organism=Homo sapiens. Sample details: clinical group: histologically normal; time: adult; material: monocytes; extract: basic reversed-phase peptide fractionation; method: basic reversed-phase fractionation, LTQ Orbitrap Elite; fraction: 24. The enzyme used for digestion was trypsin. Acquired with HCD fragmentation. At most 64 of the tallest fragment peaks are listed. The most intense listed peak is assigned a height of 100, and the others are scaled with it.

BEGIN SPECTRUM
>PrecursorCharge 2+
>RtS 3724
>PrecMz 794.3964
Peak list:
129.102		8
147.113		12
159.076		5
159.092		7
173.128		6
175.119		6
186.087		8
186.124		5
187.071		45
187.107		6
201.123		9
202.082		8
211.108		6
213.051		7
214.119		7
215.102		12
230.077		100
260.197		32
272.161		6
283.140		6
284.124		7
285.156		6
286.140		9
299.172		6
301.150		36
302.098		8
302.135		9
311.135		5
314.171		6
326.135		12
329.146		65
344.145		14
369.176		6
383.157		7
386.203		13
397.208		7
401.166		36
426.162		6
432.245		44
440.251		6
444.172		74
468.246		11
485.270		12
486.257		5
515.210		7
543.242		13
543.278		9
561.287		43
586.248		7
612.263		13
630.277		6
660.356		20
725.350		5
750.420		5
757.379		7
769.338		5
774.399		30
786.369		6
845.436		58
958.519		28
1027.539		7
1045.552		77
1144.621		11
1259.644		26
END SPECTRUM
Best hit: (carb)-GEVDVSLANVEGDLK
ID confidence: 0.99
Theoretical neutral mass: 1586.7788 Da | Mass error: -0.3 ppm | Share of listed intensity explained: 90% | Bonds covered: 12 of 14 | Taxon: Homo sapiens
Annotated peaks:
- 129.10: y1-H2O+
- 147.11: y1+
- 159.08: int(EG-CO)
- 173.13: int(SL-CO)
- 186.09: int(AN)
- 186.12: int(NV-CO)
- 187.07: int(EG)
- 187.11: int(VS)
- 201.12: int(SL)
- 202.08: a2+
- 214.12: int(NV)
- 215.10: int(VD)
- 230.08: b2+
- 260.20: y2+
- 272.16: int(SLA)
- 284.12: int(DVS-H2O)
- 285.16: int(ANV)
- 286.14: int(VEG)
- 299.17: int(LAN)
- 301.15: a3+
- 302.10: int(EGD)
- 302.14: int(DVS)
- 311.14: b3-H2O+
- 314.17: int(VDV)
- 326.14: int(EVD-H2O)
- 329.15: b3+
- 344.15: int(EVD)
- 386.20: int(SLAN)
- 401.17: int(VEGD)
- 426.16: b4-H2O+
- 432.25: y4+
- 444.17: b4+
- 543.24: b5+
- 543.28: y5-H2O+
- 561.29: y5+
- 612.26: b6-H2O+
- 630.28: b6+
- 660.36: y6+
- 725.35: b7-H2O+
- 757.38: y7-NH3+
- 774.40: y7+
- 845.44: y8+
- 958.52: y9+
- 1027.54: y10-H2O+
- 1045.55: y10+
- 1144.62: y11+
- 1259.64: y12+